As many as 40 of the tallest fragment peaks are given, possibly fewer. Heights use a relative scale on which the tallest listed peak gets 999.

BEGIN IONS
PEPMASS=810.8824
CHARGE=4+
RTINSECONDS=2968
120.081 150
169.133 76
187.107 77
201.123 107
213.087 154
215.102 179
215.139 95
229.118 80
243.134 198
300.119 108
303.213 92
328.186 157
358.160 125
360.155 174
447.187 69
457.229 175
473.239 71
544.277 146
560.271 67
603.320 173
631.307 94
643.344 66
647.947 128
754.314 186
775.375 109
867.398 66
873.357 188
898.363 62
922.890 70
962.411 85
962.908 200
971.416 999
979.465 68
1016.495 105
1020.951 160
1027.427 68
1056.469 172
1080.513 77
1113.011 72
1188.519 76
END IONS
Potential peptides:
1. VDLEISPDFLAVPVGGHENSHC(+57.02)IC(+47.98)GNERK	fairly high
Intensity explained: 89%; Neutral mass: 3239.500 Da
Peak annotations:
303.213  y2
603.320  y5
754.314  y6
867.398  y7
1027.427  y8
873.357  y15++
922.890  y16++
971.416  y17++
647.947  y17+++
1020.951  y18++
1056.469  y19++
1113.011  y20++
215.102  b2
328.186  b3
457.229  b4
1016.495  b9
962.411  y17-H2O++
962.908  y17-NH3++
187.107  a2
201.123  int IS
213.087  int PD
215.139  int LE-CO
229.118  int DL
243.134  int LE
300.119  int SPD
358.160  int DLE
360.155  int PDF
447.187  int SPDF
473.239  int PDFL
544.277  int PDFLA
643.344  int PDFLAV
120.081  Imm-F

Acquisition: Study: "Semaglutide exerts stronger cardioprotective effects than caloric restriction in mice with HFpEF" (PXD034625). Species of origin: Mus musculus. Sample details: material: blood plasma. The proteins were cleaved with trypsin. Fragmentation method: HCD.